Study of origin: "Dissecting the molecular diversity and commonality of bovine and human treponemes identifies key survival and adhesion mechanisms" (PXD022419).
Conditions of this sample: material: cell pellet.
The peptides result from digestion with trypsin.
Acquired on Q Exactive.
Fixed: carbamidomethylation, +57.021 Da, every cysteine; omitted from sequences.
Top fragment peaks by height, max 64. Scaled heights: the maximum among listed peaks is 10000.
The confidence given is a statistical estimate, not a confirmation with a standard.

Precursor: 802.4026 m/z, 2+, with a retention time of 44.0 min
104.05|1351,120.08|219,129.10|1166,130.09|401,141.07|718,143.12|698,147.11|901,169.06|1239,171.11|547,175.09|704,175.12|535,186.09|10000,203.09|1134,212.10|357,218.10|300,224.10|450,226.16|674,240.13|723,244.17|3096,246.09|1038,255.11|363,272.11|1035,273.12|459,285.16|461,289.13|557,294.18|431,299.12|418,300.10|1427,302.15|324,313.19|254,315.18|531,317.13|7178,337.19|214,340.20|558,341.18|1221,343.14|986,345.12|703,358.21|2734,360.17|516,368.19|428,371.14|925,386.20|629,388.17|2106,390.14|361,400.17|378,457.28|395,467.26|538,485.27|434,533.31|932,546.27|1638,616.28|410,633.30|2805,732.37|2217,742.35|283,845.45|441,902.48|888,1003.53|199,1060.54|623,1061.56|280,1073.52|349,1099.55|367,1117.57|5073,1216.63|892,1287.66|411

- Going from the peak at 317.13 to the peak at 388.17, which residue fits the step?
  The spacing of 71.04 matches alanine (A), whose residue mass is 71.04.

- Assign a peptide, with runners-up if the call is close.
  ANMAVGGTGIVSGMNPK
Confidence: 0.99

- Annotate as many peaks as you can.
  immonium M at 104.05, y1-H2O at 129.10, y1-NH3 at 130.09, internal AV-CO at 143.12, y1 at 147.11, b2-NH3 at 169.06, internal AV at 171.11, internal MA-CO at 175.09, b2 at 186.09, internal MA at 203.09, internal NP at 212.10, internal NM-CO at 218.10, y2-H2O at 226.16, y2 at 244.17, internal NM at 246.09, internal GGTG at 273.12, internal AVGG at 285.16, a3 at 289.13, b3-H2O at 299.12, b3-NH3 at 300.10, internal MAV at 302.15, b3 at 317.13, y3-H2O at 340.20, y3-NH3 at 341.18, internal MNP at 343.14, y3 at 358.21, a4 at 360.17, b4-NH3 at 371.14, b4 at 388.17, internal SGMN at 390.14, internal GMNP at 400.17, y5 at 546.27, y6-NH3 at 616.28, y6 at 633.30, y7 at 732.37, y8 at 845.45, y9 at 902.48, y10 at 1003.53, y11 at 1060.54, y12-H2O at 1099.55, y12 at 1117.57, y13 at 1216.63, y14 at 1287.66

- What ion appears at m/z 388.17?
  That's b4 at m/z 388.17, in other words the first 4 residues (ANMA), charge 1+.